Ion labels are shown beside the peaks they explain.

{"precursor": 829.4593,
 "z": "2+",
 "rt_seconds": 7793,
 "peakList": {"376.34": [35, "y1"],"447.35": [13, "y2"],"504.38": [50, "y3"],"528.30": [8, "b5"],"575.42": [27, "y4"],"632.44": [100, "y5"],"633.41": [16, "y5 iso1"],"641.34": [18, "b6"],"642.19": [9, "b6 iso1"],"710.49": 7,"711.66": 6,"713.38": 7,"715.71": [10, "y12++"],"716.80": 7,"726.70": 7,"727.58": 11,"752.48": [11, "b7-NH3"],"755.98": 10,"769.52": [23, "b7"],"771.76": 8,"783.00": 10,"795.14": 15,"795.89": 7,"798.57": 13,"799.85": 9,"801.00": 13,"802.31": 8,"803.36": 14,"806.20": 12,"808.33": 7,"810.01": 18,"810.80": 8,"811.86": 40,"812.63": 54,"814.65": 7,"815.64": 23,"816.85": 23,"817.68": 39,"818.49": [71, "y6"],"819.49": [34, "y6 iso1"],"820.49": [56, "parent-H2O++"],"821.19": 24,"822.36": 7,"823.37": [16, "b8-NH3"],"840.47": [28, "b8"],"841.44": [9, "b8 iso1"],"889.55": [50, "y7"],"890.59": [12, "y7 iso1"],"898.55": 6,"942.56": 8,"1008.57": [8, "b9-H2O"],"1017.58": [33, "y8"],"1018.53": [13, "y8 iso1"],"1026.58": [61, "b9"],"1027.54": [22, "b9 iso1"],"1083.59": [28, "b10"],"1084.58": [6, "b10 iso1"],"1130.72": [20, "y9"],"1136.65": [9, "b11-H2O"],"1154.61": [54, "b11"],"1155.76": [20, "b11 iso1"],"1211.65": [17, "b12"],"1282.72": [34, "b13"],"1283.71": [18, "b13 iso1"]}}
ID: DLGELLQAWGAGAK[+229.1629] (prob. 99%)
Theoretical neutral mass: 1656.9038 Da
Precursor error: +0.1 ppm
Bond coverage: 10 of 13
From protein: Coiled-coil domain-containing protein 22 (CCDC22, O60826)
Taxon: Homo sapiens
Order not fixed by the main ion series: D1-L2, G3-L5

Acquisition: Origin (species): Homo sapiens. Conditions of this sample: material: GFP-trap pulldown from cultured cells; treatment: GFP-trap pull-down; method: TMT 10plex, high-pH fractionated, SPS-MS3, Proteome Discoverer result file. Protease: trypsin. Dissociation method: CID. Fragment tolerance: 0.5 m/z.